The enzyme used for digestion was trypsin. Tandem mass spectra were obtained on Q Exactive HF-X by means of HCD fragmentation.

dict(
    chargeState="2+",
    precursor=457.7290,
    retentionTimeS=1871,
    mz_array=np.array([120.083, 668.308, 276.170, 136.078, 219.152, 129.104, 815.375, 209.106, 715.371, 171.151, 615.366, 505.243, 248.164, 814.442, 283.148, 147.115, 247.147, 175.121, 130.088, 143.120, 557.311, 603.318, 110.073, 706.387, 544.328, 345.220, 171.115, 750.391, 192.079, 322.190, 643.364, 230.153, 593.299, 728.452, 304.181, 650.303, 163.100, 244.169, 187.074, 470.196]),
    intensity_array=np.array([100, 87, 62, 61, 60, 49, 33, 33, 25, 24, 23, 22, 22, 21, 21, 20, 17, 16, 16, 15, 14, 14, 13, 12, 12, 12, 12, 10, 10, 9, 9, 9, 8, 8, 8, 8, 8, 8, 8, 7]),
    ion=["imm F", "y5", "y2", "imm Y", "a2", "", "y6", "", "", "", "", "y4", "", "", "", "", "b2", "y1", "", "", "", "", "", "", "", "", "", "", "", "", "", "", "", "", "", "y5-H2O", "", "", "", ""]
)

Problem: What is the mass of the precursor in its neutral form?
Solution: By the relation M = (m/z − 1.00728) × 2, M is 913.443 Da.

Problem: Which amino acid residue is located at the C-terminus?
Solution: Arginine [R].

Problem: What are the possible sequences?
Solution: {"VFYNDTR": "99%"}

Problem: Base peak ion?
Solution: The peak at m/z 120.083 is imm F: the immonium ion of phenylalanine.